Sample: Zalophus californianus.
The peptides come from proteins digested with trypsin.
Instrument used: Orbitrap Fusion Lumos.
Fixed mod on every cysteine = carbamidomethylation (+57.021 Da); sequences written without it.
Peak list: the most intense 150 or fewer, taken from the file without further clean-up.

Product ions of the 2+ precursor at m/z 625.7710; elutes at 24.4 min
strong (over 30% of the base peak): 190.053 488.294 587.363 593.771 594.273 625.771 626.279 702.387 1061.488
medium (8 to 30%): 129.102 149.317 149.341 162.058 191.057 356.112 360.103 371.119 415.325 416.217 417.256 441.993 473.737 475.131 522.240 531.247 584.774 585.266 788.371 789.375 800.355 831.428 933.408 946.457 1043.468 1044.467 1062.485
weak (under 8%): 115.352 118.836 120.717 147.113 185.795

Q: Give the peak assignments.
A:
y1+: 147.113
y3+: 417.256
y4+: 488.294
y5+: 587.363
y6+: 702.387
y7+: 831.428
y7++: 416.217
y8+: 946.457
y8++: 473.737
y9+: 1061.488
y9++: 531.247
b1+: 190.053
y1-H2O+: 129.102
y9-H2O+: 1043.468
y9-H2O++: 522.240
a1+: 162.058
parent-CH4SO++: 593.771
parent++: 625.771
int(DDE): 360.103
int(DDED): 475.131
b1+ isotope: 191.057
parent-CH4SO++ isotope: 594.273
y9-H2O+ isotope: 1044.467
y9+ isotope: 1062.485

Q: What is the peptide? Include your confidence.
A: [+42.0106]-M[+15.9949]DDEDVANRK (high)

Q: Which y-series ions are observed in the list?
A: y1, y3, y4, y5, y6, y7, y8 and y9.

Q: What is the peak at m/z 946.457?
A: m/z 946.457 is identified as y8+, representing the last 8 residues (DEDVANRK), charge 1+.

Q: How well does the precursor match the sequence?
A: Expected m/z 625.7695; deviation +2.4 ppm.